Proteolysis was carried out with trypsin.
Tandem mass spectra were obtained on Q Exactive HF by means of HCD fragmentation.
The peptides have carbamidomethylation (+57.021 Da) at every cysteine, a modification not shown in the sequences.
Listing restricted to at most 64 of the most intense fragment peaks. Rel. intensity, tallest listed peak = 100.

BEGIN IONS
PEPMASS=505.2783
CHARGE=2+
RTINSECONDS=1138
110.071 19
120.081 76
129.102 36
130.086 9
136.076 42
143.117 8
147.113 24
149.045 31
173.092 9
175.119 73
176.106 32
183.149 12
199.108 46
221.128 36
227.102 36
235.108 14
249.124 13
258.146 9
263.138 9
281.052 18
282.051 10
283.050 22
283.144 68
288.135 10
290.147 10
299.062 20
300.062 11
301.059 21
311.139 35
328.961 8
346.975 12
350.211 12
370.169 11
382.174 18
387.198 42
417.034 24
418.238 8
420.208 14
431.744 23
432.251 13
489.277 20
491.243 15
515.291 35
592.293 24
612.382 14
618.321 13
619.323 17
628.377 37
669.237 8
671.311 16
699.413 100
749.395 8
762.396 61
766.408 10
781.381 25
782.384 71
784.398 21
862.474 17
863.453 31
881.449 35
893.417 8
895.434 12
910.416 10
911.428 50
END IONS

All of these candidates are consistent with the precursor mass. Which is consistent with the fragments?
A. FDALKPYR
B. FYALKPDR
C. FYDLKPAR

B, which is FYALKPDR. Matched ions (b and y): 3 for A, 12 for B and 6 for C.

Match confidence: near certain
Identified fragments: 120.081: imm(F) | 136.076: imm(Y) | 175.119: y1 | 258.146: y4++ | 283.144: a2 | 290.147: y2 | 311.139: b2 | 350.211: y6++ | 370.169: y3-NH3 | 382.174: b3 | 387.198: y3 | 431.744: y7++ | 515.291: y4 | 628.377: y5 | 699.413: y6 | 862.474: y7